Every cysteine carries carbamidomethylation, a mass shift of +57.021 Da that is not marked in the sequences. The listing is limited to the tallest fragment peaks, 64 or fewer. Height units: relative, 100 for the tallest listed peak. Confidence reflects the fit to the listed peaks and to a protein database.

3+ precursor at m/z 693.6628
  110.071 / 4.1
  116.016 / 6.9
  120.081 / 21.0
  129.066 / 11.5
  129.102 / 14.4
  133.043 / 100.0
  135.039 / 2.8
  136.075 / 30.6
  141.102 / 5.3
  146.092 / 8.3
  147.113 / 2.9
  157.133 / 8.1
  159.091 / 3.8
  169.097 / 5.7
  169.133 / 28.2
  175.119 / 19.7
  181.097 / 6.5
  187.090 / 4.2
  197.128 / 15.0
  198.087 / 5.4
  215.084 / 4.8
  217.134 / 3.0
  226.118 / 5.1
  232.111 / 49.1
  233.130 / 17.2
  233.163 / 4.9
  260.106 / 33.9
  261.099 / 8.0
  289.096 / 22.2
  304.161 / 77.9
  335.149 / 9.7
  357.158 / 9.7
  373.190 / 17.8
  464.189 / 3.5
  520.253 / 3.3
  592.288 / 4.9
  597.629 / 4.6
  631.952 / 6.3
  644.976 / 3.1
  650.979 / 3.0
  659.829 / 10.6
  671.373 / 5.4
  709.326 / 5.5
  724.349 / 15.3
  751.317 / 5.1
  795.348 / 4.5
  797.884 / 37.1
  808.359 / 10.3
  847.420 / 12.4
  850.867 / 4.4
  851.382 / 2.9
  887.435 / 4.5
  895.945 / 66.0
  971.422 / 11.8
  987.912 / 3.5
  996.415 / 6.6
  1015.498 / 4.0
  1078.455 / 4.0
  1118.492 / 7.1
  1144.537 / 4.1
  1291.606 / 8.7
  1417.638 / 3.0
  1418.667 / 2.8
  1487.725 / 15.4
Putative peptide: GACPVFECGNVVLRTDER (probable)
PTMs: only the fixed ones; Theoretical neutral mass: 2077.9673 Da; Intensity explained: 50%; Bond coverage: 8 of 17; From protein: Hepatitis A virus cellular receptor 2 (HAVCR2, Q8TDQ0); Protein's organism: Homo sapiens; Measured neutral mass: 2077.967 Da
Ion assignments: 120.08 (imm(F)); 129.07 (b2); 133.04 (imm(C(cam))); 175.12 (y1); 261.10 (a3); 289.10 (b3); 304.16 (y2); 357.16 (internal CPV); 597.63 (y15+++); 650.98 (y16+++); 659.83 (y11++); 724.35 (y12++); 797.88 (y13++); 847.42 (y14++); 887.44 (y15-NH3++); 895.95 (y15++)

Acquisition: This sample is of Homo sapiens origin. The sample: material: urine; clinical group: healthy; extract: protein fraction (ultrafiltration retentate, digested); fraction: fraction 6; method: LC-MS/MS, Q Exactive. Fragmentation type: HCD.